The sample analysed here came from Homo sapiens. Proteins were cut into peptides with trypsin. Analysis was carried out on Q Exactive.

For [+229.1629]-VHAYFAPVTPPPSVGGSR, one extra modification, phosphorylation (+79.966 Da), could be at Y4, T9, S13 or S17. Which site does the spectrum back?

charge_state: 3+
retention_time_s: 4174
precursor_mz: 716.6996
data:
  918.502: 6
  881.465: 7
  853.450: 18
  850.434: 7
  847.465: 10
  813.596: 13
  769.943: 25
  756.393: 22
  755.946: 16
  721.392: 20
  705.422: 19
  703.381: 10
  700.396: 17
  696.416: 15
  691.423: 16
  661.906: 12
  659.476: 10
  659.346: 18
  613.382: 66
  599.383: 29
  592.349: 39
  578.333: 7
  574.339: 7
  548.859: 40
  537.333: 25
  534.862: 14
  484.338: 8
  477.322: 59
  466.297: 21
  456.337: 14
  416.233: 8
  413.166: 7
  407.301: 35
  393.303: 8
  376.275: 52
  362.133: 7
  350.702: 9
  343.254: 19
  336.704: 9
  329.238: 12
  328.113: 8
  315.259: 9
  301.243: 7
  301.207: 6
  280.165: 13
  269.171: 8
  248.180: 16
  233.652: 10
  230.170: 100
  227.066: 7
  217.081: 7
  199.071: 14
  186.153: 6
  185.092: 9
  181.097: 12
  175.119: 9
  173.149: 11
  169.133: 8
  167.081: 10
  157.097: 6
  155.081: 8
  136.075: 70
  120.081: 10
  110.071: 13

Ion(s) y7 at 659.346, y8 at 756.393 and y9 at 853.450: match for T9, no match for S13. Placement on T9 fits b4++ at 350.702, b4 at 700.396 and b5 at 847.465; placement on Y4 does not. With the modification on T9 there is a fit to y7 at 659.346, y8 at 756.393 and y9 at 853.450; with it on S17 there is not. The answer is T9, corresponding to [+229.1629]-VHAYFAPVT[+79.9663]PPPSVGGSR.

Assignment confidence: 0.99
Identified fragments:
| m/z | ion |
|---|---|
| 230.170 | intact tag |
| 136.075 | Y immonium |
| 537.333 | b3 |
| 756.393 | y8 |
| 466.297 | b2 |
| 853.450 | y9 |
| 659.346 | y7 |
| 700.396 | b4 |
| 110.071 | H immonium |
| 329.238 | b1 |
| 847.465 | b5 |
| 120.081 | F immonium |
| 233.652 | b2++ |
| 350.702 | b4++ |
| 175.119 | y1 |
| 269.171 | b3++ |
| 301.243 | a1 |
| 918.502 | b6 |